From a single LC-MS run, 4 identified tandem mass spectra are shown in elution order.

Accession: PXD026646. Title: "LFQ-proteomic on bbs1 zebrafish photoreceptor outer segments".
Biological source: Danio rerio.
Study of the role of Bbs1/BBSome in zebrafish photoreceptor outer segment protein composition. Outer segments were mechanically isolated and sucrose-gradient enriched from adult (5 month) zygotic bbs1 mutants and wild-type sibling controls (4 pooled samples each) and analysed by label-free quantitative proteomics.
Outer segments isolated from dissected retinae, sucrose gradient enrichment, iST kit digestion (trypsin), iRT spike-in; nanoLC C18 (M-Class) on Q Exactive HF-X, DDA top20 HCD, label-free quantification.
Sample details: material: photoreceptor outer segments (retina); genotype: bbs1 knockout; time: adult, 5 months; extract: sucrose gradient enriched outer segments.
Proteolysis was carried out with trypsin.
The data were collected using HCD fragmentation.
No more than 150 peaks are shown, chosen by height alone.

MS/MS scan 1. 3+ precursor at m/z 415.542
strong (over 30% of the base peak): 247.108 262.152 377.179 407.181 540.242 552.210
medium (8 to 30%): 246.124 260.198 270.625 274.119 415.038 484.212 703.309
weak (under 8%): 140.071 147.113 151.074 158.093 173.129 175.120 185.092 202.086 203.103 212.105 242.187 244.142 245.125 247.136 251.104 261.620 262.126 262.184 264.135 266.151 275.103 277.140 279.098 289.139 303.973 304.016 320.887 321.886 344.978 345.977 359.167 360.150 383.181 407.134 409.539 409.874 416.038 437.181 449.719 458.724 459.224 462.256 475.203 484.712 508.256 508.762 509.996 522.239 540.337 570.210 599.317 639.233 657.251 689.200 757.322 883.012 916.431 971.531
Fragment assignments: 147.113 y1 +K | 260.198 y2 +L | 462.256 y4 +SD | 599.317 y5 +H | 916.431 y8 +STE | 458.724 y8++ | 508.256 y9++ +V | 242.187 y2-H2O | 449.719 y8-H2O++ | 212.105 b2-H2O | 383.181 b7-H2O++ | 484.212 b9-H2O++ | 409.539 precursor-H2O+++ | 409.874 precursor-H2O+++ iso1 | 459.224 y8++ iso1 | 484.712 b9-H2O++ iso1
Sequence: QTVSTEHSDLK (prob. 0.90)
Modifications: none
Intensity explained: 10%
Bond coverage: 6 of 10
Measured neutral mass: 1243.604 Da

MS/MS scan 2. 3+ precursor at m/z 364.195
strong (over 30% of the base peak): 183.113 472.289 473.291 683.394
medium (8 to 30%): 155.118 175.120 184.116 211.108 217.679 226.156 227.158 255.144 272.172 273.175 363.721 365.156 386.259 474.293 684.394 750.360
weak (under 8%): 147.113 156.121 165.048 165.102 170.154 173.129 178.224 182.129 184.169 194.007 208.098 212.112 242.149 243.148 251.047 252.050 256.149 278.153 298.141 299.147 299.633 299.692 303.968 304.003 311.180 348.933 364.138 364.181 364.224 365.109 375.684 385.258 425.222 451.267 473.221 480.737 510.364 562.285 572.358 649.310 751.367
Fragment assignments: 147.113 y1 +K | 278.153 y2 +M | 425.222 y3 +F | 562.285 y4 +H | 649.310 y5 +S | 750.360 y6 +T | 375.684 y6++ | 242.149 b2 +LQ | 480.737 y8-NH3++ | 751.367 y6 iso1
Sequence: LQVTSHFMK (prob. 0.90)
Modifications: none
Intensity explained: 8%
Bond coverage: 7 of 8
Measured neutral mass: 1089.563 Da

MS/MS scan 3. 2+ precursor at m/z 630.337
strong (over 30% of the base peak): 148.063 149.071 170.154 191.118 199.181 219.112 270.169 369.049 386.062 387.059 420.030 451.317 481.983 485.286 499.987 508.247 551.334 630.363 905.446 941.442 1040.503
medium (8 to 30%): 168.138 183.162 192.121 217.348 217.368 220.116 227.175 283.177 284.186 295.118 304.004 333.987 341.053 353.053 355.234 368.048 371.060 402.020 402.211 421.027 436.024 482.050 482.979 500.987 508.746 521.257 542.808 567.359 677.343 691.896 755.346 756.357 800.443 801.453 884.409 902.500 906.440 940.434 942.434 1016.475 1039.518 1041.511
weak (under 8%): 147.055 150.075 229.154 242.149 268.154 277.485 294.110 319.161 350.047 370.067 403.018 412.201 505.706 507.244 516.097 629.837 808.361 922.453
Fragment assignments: 319.161 y3 +DGK | 521.257 y5 +TT | 677.343 y7 +GV | 905.446 y9 +PM | 227.175 b2 +II | 355.234 b3 +Q | 1016.475 y10-NH3 | 508.247 y10-H2O++ | 1039.518 b10-NH3 | 199.181 a2 | 508.746 y10-H2O++ iso1
Sequence: IIQPMGVTTDGK (prob. 0.90)
Modifications: none
Intensity explained: 11%
Bond coverage: 5 of 11
Measured neutral mass: 1258.659 Da

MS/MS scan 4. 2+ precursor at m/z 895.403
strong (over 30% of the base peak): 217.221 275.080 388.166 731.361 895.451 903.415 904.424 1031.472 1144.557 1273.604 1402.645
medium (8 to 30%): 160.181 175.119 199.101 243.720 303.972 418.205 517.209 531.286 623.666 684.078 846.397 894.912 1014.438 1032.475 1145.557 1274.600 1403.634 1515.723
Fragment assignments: 175.119 y1 +R | 418.205 y3 +QD | 531.286 y4 +L | 731.361 y6 +AE | 846.397 y7 +D | 903.415 y8 +G | 1031.472 y9 +Q | 1144.557 y10 +L | 1273.604 y11 +E | 1402.645 y12 +E | 1515.723 y13 +L | 275.080 b2 +NC(cam) | 388.166 b3 +L | 517.209 b4 +E | 1014.438 y9-NH3 | 904.424 y8 iso1 | 1032.475 y9 iso1 | 1145.557 y10 iso1 | 1274.600 y11 iso1
Sequence: NC(cam)LEELQGDAELQDR (prob. 0.99)
Modifications: carbamidomethylation on C2
Intensity explained: 70%
Bond coverage: 11 of 14
Measured neutral mass: 1788.791 Da